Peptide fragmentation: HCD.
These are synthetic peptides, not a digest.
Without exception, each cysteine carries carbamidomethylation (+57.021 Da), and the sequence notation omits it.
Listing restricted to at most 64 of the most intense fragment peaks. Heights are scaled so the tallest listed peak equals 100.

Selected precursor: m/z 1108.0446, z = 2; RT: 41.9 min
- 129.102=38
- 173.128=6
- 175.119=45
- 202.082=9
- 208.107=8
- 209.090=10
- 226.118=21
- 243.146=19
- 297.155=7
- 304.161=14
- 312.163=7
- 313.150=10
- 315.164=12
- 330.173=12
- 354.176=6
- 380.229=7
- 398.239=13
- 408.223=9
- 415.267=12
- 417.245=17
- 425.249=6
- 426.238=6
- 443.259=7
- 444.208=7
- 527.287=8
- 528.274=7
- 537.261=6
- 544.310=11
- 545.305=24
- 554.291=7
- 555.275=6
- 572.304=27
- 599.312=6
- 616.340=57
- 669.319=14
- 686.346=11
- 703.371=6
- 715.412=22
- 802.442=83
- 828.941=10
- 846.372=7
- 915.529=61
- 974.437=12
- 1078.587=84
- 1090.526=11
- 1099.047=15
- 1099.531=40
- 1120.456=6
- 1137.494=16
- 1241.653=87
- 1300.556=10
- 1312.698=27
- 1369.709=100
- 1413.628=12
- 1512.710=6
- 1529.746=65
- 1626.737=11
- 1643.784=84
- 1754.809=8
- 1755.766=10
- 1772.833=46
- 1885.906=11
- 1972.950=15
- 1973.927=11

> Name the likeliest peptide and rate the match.
KNSLENCGAYYLSVAQLER, probability 99%

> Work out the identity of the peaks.
1369.709 (y12); 1241.653 (y10); 1078.587 (y9); 1643.784 (y14); 802.442 (y7); 1529.746 (y13); 915.529 (y8); 616.340 (y5); 1772.833 (y15); 175.119 (y1); 1099.531 (prec-NH3 2+); 1312.698 (y11); 572.304 (b5); 545.305 (y4); 715.412 (y6); 226.118 (b2-NH3); 243.146 (b2); 417.245 (y3); 1137.494 (b10); 1099.047 (prec-H2O 2+); 1972.950 (y17); 669.319 (b6-NH3); 304.161 (y2); 974.437 (b9); 415.267 (a4); 315.164 (internal NSL); 1413.628 (b12); 330.173 (b3); 544.310 (a5); 686.346 (b6); 1885.906 (y16); 1626.737 (y14-NH3); 1300.556 (b11); 313.150 (b3-NH3); 202.082 (internal NS); 527.287 (y4-H2O); 1754.809 (y15-H2O); 443.259 (b4); 444.208 (internal NSLE); 554.291 (b5-H2O); 312.163 (b3-H2O); 528.274 (y4-NH3); 297.155 (internal NSL-H2O); 846.372 (b7); 555.275 (b5-NH3); 599.312 (y5-NH3); 426.238 (b4-NH3); 1512.710 (y13-NH3); 425.249 (b4-H2O)

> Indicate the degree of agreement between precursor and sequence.
We calculate m/z 1108.0442, so the error is +0.3 ppm.

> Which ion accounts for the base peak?
Ion y12 is the peak at m/z 1369.709: the last 12 residues (GAYYLSVAQLER), charge 1+.

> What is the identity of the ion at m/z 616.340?
The m/z 616.340 peak is y5, meaning the last 5 residues (AQLER), charge 1+.